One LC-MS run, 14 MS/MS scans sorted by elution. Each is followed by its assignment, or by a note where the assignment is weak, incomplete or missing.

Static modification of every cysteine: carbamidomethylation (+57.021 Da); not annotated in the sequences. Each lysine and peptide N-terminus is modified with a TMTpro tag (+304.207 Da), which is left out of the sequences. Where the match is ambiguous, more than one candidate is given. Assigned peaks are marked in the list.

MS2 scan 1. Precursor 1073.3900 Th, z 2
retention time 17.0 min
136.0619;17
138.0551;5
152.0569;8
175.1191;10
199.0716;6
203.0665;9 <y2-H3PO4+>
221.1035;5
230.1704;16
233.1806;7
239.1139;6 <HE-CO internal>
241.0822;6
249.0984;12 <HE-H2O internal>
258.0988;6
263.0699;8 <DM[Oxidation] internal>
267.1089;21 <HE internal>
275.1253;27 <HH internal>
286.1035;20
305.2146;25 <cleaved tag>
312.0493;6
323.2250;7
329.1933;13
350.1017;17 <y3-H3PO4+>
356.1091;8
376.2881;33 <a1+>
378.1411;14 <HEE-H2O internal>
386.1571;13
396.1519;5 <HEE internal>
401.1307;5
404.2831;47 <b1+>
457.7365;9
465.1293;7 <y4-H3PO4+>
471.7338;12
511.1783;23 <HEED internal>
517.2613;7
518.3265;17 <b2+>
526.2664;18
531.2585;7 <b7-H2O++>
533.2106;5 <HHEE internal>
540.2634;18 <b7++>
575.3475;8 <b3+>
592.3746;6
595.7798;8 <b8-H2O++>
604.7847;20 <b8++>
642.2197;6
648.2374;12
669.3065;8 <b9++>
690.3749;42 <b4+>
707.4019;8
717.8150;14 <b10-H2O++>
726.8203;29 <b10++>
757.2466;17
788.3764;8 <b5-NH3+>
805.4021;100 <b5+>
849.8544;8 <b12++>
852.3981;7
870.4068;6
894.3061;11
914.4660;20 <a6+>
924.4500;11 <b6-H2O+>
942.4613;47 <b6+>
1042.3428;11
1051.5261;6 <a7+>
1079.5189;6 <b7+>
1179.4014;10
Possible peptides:
  VNGDDHHEEDMDM[Oxidation]S[Phospho]D (prob. 0.99)
Modified residues: oxidation on M13 and phosphorylation on S14; Molecular formula: C74[13C]7H122N21[15N]2O39PS2

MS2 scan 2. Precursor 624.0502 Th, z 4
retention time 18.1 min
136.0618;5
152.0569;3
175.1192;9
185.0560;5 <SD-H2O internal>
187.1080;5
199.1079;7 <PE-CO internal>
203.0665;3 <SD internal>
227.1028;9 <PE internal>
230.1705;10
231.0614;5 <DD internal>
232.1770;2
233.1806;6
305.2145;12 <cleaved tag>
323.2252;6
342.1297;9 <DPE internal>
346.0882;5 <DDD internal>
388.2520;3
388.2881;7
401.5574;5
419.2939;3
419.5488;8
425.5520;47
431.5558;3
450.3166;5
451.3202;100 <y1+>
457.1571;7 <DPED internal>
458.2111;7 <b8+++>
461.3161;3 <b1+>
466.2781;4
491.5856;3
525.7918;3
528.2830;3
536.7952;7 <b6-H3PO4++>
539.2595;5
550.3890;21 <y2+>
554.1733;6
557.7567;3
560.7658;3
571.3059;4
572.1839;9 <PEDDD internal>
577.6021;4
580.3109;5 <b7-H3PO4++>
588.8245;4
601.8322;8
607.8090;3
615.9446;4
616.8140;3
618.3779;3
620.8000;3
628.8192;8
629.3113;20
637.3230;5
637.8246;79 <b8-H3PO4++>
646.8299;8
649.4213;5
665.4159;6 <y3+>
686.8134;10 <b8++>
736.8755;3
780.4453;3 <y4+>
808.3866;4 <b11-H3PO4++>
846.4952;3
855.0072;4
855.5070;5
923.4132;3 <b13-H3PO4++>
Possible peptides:
  RES[Phospho]RQESDPEDDDVK (prob. 0.90)
  RESRQES[Phospho]DPEDDDVK (prob. 0.10)
Modified residues: phosphorylation on S3; Molecular formula: C86[13C]14H164N25[15N]4O42P

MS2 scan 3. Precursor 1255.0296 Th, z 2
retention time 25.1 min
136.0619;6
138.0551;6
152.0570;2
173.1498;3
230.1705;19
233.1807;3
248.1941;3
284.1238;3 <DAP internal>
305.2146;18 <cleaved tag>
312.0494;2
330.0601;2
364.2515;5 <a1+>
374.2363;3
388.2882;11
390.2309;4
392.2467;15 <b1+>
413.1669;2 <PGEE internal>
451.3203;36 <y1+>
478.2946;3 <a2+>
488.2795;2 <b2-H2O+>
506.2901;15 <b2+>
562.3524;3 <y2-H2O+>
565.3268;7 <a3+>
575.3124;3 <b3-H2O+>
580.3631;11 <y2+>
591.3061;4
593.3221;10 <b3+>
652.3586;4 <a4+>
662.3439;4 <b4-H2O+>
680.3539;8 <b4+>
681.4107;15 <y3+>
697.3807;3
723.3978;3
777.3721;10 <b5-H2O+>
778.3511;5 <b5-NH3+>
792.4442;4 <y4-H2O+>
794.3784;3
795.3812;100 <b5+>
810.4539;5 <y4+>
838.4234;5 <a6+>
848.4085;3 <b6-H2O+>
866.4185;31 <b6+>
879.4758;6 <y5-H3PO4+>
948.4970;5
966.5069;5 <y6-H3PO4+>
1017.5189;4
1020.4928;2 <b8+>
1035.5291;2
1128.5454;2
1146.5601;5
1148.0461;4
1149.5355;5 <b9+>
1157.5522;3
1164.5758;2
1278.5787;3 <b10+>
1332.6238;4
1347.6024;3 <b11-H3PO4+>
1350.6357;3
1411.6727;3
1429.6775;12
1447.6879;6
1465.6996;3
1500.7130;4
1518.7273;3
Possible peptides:
  SNSSDAPGEES[Phospho]SS[Phospho]ETEK (prob. 0.85)
  SNSSDAPGEES[Phospho]S[Phospho]SETEK (prob. 0.10)
Modified residues: phosphorylation on S11 and phosphorylation on S13; Molecular formula: C82[13C]14H157N21[15N]4O48P2

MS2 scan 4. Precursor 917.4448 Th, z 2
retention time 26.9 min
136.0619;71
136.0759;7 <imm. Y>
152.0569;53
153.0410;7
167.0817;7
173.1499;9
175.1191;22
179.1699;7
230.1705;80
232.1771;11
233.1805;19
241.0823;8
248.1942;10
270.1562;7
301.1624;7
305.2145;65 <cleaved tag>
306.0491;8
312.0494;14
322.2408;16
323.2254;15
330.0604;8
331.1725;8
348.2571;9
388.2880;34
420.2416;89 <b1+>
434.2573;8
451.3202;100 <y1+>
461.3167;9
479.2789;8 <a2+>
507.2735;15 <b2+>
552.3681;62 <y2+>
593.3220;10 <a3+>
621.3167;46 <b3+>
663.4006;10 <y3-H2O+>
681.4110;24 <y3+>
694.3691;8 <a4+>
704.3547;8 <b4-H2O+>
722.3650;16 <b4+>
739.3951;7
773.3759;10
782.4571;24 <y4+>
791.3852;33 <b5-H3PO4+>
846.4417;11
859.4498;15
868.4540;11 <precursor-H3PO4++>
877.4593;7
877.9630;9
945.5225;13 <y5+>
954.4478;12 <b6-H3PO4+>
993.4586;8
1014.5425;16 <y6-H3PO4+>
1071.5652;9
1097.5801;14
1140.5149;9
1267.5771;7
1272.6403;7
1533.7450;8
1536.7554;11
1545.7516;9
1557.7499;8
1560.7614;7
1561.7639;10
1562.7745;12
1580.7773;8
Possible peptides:
  DSNTS[Phospho]YTETK (prob. 0.99)
Modified residues: phosphorylation on S5; Molecular formula: C62[13C]14H123N14[15N]4O31P

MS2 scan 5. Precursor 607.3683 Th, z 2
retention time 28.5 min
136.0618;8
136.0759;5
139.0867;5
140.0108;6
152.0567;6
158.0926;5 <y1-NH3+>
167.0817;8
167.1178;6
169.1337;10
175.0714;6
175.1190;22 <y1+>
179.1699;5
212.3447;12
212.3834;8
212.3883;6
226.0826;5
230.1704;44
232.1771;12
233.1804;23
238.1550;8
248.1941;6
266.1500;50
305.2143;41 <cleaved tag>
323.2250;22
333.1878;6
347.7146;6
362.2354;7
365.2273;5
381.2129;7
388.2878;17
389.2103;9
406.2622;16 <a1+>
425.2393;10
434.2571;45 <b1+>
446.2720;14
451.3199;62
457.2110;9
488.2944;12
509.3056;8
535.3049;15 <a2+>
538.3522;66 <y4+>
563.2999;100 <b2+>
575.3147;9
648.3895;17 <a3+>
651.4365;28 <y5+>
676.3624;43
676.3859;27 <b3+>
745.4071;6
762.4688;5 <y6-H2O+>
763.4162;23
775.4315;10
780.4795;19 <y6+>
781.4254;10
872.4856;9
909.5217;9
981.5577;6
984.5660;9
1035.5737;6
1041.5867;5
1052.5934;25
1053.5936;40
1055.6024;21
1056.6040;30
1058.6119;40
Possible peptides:
  EEILHLR (prob. 0.30)

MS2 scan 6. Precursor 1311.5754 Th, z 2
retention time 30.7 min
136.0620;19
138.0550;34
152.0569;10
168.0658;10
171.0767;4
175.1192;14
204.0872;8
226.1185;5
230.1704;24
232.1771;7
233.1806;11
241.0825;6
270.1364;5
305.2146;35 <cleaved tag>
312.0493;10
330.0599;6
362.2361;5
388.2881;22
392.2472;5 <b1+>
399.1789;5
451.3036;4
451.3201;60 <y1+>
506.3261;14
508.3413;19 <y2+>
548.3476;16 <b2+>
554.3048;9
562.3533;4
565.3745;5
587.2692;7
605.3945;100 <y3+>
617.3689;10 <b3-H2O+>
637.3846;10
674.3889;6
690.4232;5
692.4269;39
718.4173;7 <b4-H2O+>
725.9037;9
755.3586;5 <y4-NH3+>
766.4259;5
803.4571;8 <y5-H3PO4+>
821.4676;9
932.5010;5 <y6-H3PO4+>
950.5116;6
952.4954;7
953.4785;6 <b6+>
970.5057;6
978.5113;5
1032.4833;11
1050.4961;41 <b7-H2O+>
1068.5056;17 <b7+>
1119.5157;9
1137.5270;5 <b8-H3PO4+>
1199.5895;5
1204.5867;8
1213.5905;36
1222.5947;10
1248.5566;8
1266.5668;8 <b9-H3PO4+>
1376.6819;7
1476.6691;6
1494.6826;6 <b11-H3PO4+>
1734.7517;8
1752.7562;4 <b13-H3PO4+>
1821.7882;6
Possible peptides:
  SRSTCGDS[Phospho]EVEEES[Phospho]PGK (prob. 0.60)
  SRS[Phospho]TCGDS[Phospho]EVEEESPGK (prob. 0.20)
  SRS[Phospho]TCGDSEVEEES[Phospho]PGK (prob. 0.10)
  SRST[Phospho]CGDS[Phospho]EVEEESPGK (prob. 0.05)

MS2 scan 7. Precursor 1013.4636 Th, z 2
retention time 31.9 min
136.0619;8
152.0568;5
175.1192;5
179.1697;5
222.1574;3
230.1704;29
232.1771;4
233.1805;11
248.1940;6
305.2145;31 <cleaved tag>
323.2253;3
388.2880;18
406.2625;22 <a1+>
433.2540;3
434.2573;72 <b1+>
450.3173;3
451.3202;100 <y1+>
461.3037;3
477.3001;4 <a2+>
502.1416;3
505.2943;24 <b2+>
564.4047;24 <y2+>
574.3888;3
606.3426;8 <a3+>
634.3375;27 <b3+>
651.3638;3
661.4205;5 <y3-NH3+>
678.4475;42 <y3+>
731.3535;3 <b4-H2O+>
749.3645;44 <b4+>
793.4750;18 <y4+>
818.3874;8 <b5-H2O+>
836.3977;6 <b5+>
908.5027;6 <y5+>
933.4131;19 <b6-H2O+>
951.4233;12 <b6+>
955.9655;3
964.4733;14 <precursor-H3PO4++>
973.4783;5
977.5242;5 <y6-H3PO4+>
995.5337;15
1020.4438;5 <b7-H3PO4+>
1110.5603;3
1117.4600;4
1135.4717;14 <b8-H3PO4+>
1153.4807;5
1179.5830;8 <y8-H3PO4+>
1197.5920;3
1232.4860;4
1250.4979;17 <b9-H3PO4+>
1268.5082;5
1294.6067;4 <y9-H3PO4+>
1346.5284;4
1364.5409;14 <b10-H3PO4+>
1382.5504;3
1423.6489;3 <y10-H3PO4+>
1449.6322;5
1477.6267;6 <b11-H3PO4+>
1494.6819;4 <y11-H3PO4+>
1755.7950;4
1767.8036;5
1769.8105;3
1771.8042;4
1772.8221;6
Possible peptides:
  EAEDSDS[Phospho]DDNIK (prob. 0.70)
  EAEDS[Phospho]DSDDNIK (prob. 0.25)

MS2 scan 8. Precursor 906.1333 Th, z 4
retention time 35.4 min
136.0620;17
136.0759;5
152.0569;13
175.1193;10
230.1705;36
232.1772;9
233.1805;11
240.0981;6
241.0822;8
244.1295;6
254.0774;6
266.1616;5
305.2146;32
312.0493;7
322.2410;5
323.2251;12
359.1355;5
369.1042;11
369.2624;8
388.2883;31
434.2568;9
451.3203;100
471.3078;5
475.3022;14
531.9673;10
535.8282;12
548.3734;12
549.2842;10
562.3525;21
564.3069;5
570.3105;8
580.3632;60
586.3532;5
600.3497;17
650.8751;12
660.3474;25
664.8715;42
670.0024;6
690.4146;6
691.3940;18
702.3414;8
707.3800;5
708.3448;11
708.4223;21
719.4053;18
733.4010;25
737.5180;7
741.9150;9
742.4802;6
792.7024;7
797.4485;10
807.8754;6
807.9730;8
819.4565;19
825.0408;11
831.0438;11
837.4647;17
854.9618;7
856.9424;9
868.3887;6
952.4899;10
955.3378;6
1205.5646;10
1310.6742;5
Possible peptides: none found

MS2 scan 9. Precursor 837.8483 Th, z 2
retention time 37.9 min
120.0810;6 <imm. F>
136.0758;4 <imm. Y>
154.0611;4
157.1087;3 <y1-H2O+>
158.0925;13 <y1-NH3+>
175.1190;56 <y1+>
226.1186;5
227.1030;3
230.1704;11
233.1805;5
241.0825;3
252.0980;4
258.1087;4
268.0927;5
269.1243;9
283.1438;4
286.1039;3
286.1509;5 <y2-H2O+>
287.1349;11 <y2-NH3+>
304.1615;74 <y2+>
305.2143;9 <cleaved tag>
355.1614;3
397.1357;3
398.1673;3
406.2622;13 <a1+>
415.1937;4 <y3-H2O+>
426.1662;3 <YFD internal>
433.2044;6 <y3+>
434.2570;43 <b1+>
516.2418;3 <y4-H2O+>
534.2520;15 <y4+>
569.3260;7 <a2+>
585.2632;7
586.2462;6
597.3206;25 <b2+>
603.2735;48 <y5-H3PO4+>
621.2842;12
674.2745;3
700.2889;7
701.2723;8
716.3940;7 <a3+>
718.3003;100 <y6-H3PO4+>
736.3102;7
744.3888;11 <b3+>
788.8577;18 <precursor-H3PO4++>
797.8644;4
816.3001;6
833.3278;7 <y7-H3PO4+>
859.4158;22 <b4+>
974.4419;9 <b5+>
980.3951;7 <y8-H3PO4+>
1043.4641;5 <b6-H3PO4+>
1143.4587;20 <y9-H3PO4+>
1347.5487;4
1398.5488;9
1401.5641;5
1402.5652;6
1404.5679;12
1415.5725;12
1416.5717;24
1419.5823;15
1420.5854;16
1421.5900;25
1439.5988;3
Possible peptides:
  EYFDDS[Phospho]TEER (prob. 0.98)
Modified residues: phosphorylation on S6; Molecular formula: C62[13C]7H101N14[15N]2O30P

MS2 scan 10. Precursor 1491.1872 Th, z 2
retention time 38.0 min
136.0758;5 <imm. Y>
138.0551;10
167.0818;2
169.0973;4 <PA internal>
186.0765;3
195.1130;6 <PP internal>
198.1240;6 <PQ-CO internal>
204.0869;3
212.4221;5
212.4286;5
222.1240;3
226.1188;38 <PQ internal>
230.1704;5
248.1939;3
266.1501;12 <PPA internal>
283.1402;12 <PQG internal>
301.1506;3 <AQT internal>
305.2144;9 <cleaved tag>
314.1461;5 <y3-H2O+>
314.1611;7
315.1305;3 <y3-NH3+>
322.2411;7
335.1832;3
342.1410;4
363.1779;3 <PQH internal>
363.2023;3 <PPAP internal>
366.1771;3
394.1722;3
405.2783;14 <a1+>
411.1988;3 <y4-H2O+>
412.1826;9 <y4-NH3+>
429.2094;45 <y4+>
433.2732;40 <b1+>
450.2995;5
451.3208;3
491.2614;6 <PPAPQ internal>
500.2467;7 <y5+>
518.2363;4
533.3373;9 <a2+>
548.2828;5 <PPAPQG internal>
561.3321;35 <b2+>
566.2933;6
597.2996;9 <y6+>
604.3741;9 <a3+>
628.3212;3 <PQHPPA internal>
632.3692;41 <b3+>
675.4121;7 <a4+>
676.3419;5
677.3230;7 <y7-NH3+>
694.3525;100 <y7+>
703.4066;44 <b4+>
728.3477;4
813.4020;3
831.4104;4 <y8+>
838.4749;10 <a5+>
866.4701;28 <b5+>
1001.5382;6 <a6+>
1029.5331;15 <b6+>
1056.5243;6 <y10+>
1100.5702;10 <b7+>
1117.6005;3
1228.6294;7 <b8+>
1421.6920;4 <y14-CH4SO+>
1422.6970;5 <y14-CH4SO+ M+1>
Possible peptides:
  QQAAYYAQTS[Phospho]PQGM[Oxidation]PQHPPAPQGQ (prob. 0.50)
  QQAAYYAQT[Phospho]SPQGM[Oxidation]PQHPPAPQGQ (prob. 0.45)

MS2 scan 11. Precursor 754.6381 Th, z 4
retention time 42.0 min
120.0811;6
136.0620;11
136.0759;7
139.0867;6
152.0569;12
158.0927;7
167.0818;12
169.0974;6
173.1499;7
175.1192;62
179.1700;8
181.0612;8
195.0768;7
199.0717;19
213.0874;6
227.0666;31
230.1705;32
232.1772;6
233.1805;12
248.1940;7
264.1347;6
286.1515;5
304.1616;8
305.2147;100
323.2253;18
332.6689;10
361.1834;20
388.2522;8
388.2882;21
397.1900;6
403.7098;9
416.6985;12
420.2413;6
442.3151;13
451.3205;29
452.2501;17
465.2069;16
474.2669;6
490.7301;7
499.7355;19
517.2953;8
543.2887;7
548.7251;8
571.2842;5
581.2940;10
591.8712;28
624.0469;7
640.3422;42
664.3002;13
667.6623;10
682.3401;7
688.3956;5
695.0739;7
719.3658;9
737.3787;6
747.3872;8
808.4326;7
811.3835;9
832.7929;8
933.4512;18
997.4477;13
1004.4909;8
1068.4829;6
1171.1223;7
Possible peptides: no reliable match

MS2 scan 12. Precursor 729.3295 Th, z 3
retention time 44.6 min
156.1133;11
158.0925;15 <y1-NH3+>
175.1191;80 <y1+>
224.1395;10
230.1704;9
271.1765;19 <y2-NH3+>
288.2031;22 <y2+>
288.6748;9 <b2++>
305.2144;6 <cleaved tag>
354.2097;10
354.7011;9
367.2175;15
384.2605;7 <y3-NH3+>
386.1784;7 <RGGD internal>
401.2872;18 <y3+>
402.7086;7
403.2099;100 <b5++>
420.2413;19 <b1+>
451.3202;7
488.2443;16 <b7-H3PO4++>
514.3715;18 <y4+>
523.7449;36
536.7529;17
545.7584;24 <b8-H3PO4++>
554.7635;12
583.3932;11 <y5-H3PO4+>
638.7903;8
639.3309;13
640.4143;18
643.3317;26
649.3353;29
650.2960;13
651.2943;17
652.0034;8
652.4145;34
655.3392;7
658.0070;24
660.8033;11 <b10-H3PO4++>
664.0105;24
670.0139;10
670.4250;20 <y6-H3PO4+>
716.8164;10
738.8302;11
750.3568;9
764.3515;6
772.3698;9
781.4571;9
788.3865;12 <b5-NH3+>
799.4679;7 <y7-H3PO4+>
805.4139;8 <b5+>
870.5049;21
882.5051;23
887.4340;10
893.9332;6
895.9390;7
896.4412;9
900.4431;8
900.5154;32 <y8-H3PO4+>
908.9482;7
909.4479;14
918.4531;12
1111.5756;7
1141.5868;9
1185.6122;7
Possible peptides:
  DRGGDTS[Phospho]DTESS[Phospho]IIIR (prob. 0.70)
  DRGGDT[Phospho]SDTESS[Phospho]IIIR (prob. 0.20)
  DRGGDTS[Phospho]DTES[Phospho]SIIIR (prob. 0.05)

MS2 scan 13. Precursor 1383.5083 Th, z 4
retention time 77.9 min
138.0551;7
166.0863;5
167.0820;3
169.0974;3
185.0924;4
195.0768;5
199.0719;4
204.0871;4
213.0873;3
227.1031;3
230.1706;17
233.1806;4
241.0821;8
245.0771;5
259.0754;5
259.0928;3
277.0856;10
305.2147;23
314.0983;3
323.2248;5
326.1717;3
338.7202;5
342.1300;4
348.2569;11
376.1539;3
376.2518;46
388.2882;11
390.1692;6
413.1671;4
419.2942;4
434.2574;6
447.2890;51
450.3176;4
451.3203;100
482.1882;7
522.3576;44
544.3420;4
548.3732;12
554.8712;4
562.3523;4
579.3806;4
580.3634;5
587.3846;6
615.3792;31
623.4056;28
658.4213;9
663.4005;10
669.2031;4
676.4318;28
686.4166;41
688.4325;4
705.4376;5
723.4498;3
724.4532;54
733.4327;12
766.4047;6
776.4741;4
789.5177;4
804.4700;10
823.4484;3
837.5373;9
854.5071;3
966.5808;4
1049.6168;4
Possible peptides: no reliable match

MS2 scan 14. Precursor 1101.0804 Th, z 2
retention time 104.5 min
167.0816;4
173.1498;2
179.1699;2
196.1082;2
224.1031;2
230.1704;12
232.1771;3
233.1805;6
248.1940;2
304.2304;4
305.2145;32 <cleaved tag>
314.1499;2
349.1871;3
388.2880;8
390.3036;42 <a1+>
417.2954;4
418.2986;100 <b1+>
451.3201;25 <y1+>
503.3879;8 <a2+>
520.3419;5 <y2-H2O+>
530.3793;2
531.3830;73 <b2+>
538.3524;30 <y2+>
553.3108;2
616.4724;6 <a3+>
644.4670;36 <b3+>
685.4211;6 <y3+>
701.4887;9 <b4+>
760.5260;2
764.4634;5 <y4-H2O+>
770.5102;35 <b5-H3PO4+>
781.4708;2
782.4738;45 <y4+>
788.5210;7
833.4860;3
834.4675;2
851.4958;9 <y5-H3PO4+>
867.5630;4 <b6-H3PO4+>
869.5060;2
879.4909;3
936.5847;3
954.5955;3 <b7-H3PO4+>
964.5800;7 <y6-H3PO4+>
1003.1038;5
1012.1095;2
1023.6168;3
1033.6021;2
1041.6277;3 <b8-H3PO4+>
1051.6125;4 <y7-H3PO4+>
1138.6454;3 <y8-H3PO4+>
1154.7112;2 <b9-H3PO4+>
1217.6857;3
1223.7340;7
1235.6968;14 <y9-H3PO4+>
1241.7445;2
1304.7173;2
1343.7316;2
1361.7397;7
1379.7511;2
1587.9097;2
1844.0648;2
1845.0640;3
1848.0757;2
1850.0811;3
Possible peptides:
  LLLGS[Phospho]PSSLS[Phospho]PFSK (prob. 0.98)
Modified residues: phosphorylation on S5 and phosphorylation on S10; Molecular formula: C82[13C]14H161N17[15N]4O32P2

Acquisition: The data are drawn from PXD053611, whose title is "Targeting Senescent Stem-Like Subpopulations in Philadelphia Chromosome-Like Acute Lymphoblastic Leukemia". The material is from Mus musculus. Experimental condition: run type: fraction series; material: leukemia cells from xenograft; health: CRLF2-rearranged Ph-like B-cell acute lymphoblastic leukemia; treatment: ruxolitinib in vivo; extract: TiO2 phosphopeptide enrichment; mixed channels: ruxolitinib 0, 3, 7, 28, 56 days in two xenograft models; fraction: 5. The protease here was trypsin. The peptide ions were fragmented by HCD; the mass spectrometer was Q Exactive HF.